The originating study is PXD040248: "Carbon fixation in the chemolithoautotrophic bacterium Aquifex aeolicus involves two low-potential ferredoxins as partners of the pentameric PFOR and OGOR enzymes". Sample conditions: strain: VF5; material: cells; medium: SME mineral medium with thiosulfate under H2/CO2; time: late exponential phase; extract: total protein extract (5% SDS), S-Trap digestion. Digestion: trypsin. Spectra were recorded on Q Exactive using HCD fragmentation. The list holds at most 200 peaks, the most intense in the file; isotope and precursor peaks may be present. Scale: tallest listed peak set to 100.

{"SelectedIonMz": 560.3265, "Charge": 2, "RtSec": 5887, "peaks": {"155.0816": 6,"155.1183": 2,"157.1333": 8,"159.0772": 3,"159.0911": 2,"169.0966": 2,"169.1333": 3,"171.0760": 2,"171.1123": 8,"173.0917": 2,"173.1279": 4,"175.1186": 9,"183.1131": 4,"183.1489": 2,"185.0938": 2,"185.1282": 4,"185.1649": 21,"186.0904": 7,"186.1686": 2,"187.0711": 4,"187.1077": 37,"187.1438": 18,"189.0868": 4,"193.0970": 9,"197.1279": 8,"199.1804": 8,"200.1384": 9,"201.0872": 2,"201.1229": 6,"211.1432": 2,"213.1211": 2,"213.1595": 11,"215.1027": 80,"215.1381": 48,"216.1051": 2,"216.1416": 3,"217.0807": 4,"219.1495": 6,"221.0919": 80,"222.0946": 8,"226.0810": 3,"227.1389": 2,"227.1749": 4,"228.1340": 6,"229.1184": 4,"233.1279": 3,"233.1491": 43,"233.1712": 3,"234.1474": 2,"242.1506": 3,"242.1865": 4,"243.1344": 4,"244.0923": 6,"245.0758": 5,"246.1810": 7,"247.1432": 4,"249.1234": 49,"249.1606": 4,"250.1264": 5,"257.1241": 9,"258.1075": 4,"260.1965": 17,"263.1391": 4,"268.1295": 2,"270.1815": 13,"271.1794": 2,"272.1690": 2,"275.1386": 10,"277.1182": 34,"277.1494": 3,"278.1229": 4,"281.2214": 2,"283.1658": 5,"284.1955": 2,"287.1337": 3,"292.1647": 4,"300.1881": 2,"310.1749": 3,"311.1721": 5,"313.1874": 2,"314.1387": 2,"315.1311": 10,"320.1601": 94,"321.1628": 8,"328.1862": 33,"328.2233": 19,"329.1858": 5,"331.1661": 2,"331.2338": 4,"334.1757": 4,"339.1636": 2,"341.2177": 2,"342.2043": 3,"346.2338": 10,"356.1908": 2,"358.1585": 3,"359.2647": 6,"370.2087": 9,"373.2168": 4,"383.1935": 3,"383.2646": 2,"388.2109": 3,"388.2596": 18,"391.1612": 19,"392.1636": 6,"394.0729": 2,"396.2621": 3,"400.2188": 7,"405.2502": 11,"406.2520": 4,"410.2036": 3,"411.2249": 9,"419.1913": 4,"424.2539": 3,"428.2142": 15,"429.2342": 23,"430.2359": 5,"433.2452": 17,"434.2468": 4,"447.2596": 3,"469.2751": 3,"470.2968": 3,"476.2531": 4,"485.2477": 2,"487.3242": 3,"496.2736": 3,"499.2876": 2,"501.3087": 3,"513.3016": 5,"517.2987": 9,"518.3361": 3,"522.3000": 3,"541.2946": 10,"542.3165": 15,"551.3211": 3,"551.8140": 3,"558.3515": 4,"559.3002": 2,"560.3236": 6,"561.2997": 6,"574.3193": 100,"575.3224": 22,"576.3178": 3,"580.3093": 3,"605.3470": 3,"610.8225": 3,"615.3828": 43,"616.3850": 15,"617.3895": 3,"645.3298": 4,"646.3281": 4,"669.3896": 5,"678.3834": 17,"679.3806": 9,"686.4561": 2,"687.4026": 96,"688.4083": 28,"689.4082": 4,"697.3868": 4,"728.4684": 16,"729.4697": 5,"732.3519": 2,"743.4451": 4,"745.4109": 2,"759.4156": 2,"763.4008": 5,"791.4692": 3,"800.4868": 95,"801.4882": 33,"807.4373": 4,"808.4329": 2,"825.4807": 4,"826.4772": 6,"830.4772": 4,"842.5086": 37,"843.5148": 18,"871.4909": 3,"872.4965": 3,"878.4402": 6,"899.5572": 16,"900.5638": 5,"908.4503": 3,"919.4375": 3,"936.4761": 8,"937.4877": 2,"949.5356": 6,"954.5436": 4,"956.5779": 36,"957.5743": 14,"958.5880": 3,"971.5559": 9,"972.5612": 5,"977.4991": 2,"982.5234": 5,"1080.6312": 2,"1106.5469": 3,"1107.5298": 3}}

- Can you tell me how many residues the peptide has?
  It contains 11 residues.

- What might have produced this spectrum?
  1. YGVLIGEGALK, probability 0.99

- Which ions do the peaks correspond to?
  574.3193 [y6] | 687.4026 [y7] | 800.4868 [y8] | 320.1601 [b3] | 221.0919 [b2] | 956.5779 [y10] | 801.4882 [y8 M+1] | 688.4083 [y7 M+1] | 575.3224 [y6 M+1] | 388.2596 [y4] | 260.1965 [y2] | 433.2452 [b4] | 899.5572 [y9] | 957.5743 [y10 M+1] | 270.1815 [int(GVL)] | 405.2502 [a4] | 315.1311 [int(GEGA)] | 517.2987 [y5] | 193.0970 [a2] | 321.1628 [b3 M+1] | 222.0946 [b2 M+1] | 560.3236 [parent++] | 244.0923 [int(GEG)] | 669.3896 [y7-H2O] | 900.5638 [y9 M+1] | 292.1647 [a3] | 434.2468 [b4 M+1] | 258.1075 [int(EGA)] | 406.2520 [a4 M+1] | 689.4082 [y7 M+2] | 331.2338 [y3] | 242.1865 [y2-H2O] | 226.0810 [int(GEG-H2O)] | 551.3211 [parent-H2O++] | 242.1506 [int(GAL)] | 551.8140 [parent-NH3++] | 499.2876 [y5-H2O] | 383.2646 [int(GVLI)] | 284.1955 [int(LIG)]

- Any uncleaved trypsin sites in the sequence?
  No, none.

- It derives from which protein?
  Thiol peroxidase (tpx, O66780), residues 117 to 127.